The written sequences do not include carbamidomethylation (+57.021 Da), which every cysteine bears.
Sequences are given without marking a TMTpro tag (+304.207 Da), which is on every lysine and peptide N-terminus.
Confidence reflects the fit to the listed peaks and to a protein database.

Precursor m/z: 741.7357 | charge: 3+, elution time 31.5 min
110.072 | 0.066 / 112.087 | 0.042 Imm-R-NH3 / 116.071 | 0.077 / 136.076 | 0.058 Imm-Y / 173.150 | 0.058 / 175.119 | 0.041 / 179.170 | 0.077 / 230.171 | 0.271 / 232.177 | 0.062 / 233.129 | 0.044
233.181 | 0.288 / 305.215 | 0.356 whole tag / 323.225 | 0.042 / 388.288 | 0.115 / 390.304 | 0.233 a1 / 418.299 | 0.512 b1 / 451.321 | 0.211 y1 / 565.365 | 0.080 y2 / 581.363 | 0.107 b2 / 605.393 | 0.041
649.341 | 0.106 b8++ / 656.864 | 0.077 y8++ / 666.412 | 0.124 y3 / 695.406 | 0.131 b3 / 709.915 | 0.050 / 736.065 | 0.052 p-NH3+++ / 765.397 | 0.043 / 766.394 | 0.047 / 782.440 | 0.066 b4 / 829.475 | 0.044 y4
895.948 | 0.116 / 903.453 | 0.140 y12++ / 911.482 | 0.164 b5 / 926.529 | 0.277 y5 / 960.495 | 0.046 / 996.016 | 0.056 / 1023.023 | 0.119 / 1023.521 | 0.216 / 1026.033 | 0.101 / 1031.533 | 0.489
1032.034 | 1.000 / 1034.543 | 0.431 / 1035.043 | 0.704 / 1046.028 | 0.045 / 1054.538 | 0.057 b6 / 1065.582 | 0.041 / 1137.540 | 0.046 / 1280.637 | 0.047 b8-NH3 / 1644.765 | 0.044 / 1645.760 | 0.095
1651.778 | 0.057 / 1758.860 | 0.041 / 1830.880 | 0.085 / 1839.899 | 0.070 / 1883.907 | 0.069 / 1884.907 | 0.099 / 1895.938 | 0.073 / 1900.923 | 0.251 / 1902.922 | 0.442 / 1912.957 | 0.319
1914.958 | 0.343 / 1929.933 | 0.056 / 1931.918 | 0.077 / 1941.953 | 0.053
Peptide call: LYNSEE[+14.0157]SRPYTNK - 90%
Modified residues: methylation on E6
Elemental formula: C86[13C]14H157N21[15N]4O31
Error: +1.1 ppm
Explained intensity: 29%
Backbone bonds with an ion: 11 of 12
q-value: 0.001
From protein: Cyclin-dependent kinase 12 (CDK12, Q9NYV4)
Species: Homo sapiens
Observed mass: 2222.185 Da

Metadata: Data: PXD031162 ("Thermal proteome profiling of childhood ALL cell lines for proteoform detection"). Source species: Homo sapiens. Sample details: material: cells; health: childhood B cell precursor acute lymphoblastic leukemia; extract: soluble protein after heat treatment; fraction: 56. Peptides were generated by digestion with trypsin. Instrument = Q Exactive HF; fragmentation = HCD.